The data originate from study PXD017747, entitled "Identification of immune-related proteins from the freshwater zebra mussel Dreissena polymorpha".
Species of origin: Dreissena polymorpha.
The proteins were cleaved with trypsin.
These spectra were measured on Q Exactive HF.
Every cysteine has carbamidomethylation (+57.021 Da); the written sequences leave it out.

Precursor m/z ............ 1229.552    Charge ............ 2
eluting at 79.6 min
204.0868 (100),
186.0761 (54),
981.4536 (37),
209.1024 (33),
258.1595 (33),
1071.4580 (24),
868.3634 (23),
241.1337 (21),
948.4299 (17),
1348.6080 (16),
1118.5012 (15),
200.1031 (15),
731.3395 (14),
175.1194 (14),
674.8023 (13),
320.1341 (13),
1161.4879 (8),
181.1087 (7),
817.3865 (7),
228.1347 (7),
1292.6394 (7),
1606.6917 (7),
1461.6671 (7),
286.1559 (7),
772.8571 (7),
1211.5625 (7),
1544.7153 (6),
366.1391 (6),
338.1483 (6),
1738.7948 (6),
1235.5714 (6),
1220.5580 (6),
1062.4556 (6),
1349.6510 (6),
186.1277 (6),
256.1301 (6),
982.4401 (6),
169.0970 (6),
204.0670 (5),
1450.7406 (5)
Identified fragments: 209.1024 -> b2 +HA | 338.1483 -> b3 +E | 868.3634 -> b8 | 981.4536 -> b9 +I | 1118.5012 -> b10 +H | 1348.6080 -> b12 +TE | 674.8023 -> b12 2+ | 1461.6671 -> b13 +I | 731.3395 -> b13 2+ | 817.3865 -> b15 2+ +TA | 948.4299 -> b17 2+ +FD | 1071.4580 -> b19 2+ +MD | 200.1031 -> y2-H2O | 320.1341 -> b3-H2O | 1544.7153 -> b14-H2O | 772.8571 -> b14-H2O 2+ | 1062.4556 -> b19-H2O 2+ | 181.1087 -> a2 | 1220.5580 -> parent-H2O 2+ | 228.1347 -> internal VQ
Potential peptides:
  HAEGMNEVIHTEITAFDMDVQA (90%)
Modifications: none | Formula: C104H160N28O37S2 | Theoretical neutral mass: 2457.0941 Da | Share of listed intensity explained: 47% | Protein: Uncharacterized protein (DPMN_145644, A0A9D4J1D9) | Location: 487-508 | Organism: Dreissena polymorpha | Neutral mass: 2457.089 Da | Termini: one end was not made by the enzyme | Residues the ladder does not order: H1-A2, G4-V8, T11-E12, T14-A15, F16-D17, M18-D19, V20-A22